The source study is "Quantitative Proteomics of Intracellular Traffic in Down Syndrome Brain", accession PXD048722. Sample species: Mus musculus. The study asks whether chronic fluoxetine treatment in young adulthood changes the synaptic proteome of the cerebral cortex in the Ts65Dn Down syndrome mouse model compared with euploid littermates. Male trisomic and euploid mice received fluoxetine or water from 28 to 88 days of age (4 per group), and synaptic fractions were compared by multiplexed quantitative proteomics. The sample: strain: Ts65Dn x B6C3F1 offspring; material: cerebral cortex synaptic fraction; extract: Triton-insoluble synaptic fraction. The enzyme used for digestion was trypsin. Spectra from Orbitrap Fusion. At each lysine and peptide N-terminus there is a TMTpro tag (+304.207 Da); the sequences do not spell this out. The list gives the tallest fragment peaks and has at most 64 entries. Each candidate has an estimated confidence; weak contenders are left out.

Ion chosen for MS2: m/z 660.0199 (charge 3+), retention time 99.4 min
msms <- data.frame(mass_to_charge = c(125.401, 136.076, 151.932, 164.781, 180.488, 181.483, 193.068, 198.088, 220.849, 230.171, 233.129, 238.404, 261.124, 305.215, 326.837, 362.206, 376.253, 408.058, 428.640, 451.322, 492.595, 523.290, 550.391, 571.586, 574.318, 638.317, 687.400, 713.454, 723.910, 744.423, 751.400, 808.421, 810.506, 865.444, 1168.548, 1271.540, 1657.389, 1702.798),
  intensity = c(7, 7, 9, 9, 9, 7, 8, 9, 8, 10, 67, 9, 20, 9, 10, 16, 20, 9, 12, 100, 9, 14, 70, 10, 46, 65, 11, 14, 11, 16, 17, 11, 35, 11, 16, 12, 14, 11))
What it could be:
#1 AM(ox)DIGGTSDPYVK (99%)
Modifications: oxidation on M2 | Molecular formula: C74[13C]14H142N16[15N]4O28S | Theoretical neutral mass: 1977.0374 Da | Share of listed intensity explained: 73% | Backbone bonds with an ion: 10 of 12 | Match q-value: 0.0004 | Measured neutral mass: 1977.038 Da | Order not fixed by the main ion series: T7-D9
What each peak is:
* 136.076 = Imm-Y
* 233.129 = int(PY-CO)
* 261.124 = int(PY)
* 305.215 = intact tag
* 376.253 = b1
* 451.322 = y1
* 523.290 = b2
* 550.391 = y2
* 574.318 = b3-CH4SO
* 638.317 = b3
* 687.400 = b4-CH4SO
* 713.454 = y3
* 744.423 = b5-CH4SO
* 751.400 = b4
* 808.421 = b5
* 810.506 = y4
* 865.444 = b6
* 1168.548 = b9